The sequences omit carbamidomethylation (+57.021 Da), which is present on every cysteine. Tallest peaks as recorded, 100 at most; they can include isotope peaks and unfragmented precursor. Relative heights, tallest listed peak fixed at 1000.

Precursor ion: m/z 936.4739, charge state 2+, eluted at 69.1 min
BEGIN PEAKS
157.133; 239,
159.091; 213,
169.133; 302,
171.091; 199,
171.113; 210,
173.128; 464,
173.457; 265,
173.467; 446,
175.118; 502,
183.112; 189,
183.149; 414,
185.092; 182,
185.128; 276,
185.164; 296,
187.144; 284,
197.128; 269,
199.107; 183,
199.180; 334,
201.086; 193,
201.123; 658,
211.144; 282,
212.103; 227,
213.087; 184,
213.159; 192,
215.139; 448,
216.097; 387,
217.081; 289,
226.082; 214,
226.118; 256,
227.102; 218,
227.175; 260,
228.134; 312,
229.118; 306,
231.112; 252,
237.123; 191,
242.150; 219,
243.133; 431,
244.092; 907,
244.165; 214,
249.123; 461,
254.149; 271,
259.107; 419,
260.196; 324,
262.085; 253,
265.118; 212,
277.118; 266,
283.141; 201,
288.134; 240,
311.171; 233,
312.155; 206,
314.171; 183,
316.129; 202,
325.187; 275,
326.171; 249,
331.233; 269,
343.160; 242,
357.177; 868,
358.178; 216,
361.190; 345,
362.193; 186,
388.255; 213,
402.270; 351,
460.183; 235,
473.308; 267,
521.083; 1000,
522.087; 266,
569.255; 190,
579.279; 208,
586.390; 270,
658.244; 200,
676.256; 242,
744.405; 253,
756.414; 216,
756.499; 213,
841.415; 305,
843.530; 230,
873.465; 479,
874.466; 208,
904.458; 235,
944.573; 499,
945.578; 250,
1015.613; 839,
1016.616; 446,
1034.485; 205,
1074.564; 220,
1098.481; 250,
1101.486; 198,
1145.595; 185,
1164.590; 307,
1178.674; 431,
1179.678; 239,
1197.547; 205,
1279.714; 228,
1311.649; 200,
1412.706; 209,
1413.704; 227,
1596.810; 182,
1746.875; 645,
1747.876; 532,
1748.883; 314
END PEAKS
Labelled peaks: 260.196 [y2] | 331.233 [y3] | 402.270 [y4] | 473.308 [y5] | 586.390 [y6] | 756.499 [y8] | 843.530 [y9] | 944.573 [y10] | 1015.613 [y11] | 1178.674 [y12] | 1279.714 [y13] | 277.118 [b2] | 259.107 [b2-H2O] | 316.129 [b3-H2O] | 460.183 [b5-H2O] | 676.256 [b7-H2O] | 249.123 [a2] | 945.578 [y10 isotope] | 1016.616 [y11 isotope] | 1179.678 [y12 isotope]
Candidate: EFGGSDTYATSGILAAALK
Estimated probability: 0.99
Calculated monoisotopic mass: 1870.9313 Da | Error: +1.1 ppm | Explained intensity: 22% | Bonds covered: 12 of 18 | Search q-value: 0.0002

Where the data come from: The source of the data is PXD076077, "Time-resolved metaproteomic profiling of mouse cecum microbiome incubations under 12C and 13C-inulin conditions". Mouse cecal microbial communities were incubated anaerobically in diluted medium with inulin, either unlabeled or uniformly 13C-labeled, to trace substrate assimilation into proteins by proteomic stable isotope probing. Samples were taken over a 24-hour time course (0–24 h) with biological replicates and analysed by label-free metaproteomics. Proteins were proteolysed with trypsin. Instrument used: Orbitrap Fusion. Fragmentation used: HCD.